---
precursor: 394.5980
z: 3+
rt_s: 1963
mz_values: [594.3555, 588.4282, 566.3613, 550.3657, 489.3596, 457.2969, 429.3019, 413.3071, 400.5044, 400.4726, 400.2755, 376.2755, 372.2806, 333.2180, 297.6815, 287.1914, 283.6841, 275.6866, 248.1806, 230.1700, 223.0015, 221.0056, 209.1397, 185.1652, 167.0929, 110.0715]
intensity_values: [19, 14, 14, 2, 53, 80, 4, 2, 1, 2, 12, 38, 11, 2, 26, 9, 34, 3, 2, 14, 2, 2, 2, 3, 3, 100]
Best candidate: (tmt)-GIGHVIK(tmt) (confident)
PTMs: a TMT 6/10/11-plex tag on the N-terminus and a TMT 6/10/11-plex tag on K7
Calculated monoisotopic mass: 1180.7698 Da
Precursor error: +2.0 ppm
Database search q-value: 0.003
From protein: Regulator of nonsense transcripts 1 (Upf1, A0A0U1RS25)
Residues: 382-388
Organism: Rattus norvegicus
Observed mass: 1180.772 Da
Marked peaks:
110.07	imm. H
230.17	cleaved tag
287.19	b1
297.68	b4 2+
372.28	a2
376.28	y1
400.28	b2
429.30	a3
457.30	b3
489.36	y2
566.36	a4
588.43	y3
594.36	b4

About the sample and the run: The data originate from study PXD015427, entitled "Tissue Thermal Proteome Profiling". The sample under study is from Rattus norvegicus. Cleavage enzyme: trypsin. The fragmentation method was HCD, and the measurements were made on Q Exactive.